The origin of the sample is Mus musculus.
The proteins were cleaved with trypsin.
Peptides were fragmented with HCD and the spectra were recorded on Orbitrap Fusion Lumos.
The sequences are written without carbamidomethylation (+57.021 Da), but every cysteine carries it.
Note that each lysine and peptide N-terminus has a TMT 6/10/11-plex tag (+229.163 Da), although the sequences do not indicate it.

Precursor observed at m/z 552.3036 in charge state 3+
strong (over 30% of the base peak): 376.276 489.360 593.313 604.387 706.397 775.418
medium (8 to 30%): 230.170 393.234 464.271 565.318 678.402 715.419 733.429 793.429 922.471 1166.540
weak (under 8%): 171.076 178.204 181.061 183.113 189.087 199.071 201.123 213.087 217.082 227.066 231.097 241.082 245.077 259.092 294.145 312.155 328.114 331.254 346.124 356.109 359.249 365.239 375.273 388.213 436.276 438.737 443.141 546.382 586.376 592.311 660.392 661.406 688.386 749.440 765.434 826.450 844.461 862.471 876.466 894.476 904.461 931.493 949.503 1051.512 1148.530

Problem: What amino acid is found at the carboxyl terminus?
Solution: Lysine, symbol K.

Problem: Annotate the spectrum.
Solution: y1 +K 376.276; y2 +L 489.360; y3 +D 604.387; y4 +E 733.429; y5 +E 862.471; y6 +S 949.503; b1 +Y 393.234; b2 +A 464.271; b3 +E 593.313; b4 +L 706.397; b5 +S 793.429; b6 +E 922.471; b7 +E 1051.512; b8 +D 1166.540; y1-NH3 359.249; y3-H2O 586.376; y4-H2O 715.419; y5-H2O 844.461; y6-H2O 931.493; b4-H2O 688.386; b5-H2O 775.418; b6-H2O 904.461; b8-H2O 1148.530; a1 365.239; a2 436.276; a3 565.318; a4 678.402; a5 765.434; a6 894.476; internal LS-H2O 183.113; internal SE-CO 189.087; internal SE-H2O 199.071; internal LS 201.123; internal SE 217.082; internal ED-H2O 227.066; internal EE-CO 231.097; internal EE-H2O 241.082; internal ED 245.077; internal EE 259.092; internal SEE-H2O 328.114; internal SEE 346.124; intact tag 230.170

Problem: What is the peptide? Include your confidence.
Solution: YAELSEEDLK
Estimated probability: 0.99

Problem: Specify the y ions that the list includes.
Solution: y1, y2, y3, y4, y5 and y6.